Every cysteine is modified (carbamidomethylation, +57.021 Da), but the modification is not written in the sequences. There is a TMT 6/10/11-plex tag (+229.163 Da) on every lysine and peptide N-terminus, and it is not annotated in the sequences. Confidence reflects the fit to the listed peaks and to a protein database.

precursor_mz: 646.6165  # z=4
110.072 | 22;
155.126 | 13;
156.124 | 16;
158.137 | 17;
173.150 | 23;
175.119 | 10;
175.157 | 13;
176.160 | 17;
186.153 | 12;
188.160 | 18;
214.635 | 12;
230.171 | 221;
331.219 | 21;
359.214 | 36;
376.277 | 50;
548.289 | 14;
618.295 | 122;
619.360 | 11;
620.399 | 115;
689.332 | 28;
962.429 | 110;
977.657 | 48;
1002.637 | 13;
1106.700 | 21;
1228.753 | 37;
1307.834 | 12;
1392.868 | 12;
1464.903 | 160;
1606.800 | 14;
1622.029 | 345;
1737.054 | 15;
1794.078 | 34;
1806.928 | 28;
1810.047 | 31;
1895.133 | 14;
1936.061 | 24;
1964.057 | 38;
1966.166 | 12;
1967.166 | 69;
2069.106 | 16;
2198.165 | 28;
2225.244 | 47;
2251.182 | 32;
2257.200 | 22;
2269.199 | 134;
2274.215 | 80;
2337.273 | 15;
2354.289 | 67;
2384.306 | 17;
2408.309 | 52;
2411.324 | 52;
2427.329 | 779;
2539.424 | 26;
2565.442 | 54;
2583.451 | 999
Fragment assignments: 376.277 y1 +K, 620.399 y3 +PF, 977.657 y4 +K, 1106.700 y5 +E, 1622.029 y8 +GTK, 1737.054 y9 +D, 1794.078 y10 +G, 1895.133 y11 +T, 1966.166 y12 +A, 2225.244 y15 +GSD, 359.214 b1 +E, 618.295 b4 +GSD, 689.332 b5 +A, 962.429 b8 +TGD, 1606.800 b12, 1964.057 b13 +K, 331.219 a1, 1936.061 a13, 2583.451 p, 230.171 cleaved tag
Best hit: EGSDATGDGTKEKPFK - 99%
Modified residues: only the fixed ones
Formula: C102[13C]16H191N23[15N]4O36
Monoisotopic mass: 2582.4363 Da
Matched intensity: 54%
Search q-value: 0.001
Source protein: Asparagine--tRNA ligase, cytoplasmic (NARS1, O43776)
Protein positions: 12-27
Protein's organism: Homo sapiens

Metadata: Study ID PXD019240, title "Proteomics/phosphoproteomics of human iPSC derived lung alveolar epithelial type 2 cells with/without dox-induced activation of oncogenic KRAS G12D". The sample was obtained from Homo sapiens. Digestion enzyme: trypsin. The mass spectrometer was Q Exactive HF-X. These are deconvoluted peaks, so an ion of higher charge, the precursor included, can appear at its 1+ m/z.